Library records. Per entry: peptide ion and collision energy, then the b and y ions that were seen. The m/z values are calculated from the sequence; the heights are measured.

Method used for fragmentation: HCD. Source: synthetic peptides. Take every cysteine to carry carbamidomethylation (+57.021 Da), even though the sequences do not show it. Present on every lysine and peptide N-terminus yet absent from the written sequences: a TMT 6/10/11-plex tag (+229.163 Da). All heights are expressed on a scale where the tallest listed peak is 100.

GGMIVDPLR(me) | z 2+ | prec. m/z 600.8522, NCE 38
189.135 40 y1
287.192 4 b1
344.213 5 b2
399.271 100 y3
475.254 14 b3
514.298 1 y4
588.338 15 b4
687.406 7 b5
802.433 52 b6
899.486 1 b7
1012.570 1 b8

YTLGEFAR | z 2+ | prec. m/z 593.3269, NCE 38
175.119 64 y1
246.156 7 y2
393.234 54 b1
494.281 20 b2
522.267 3 y4
579.289 11 y5
607.365 17 b3
664.387 27 b4
692.373 11 y6
793.429 100 b5
940.498 23 b6
1011.535 13 b7

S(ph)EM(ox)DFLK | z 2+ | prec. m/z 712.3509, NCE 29
376.276 57 y1
397.169 32 b1
489.360 25 y2
526.211 10 b2
636.428 100 y3
673.247 3 b3
751.455 20 y4
788.273 28 b4
898.491 8 y5
935.342 3 b5
1027.533 9 y6
1048.426 9 b6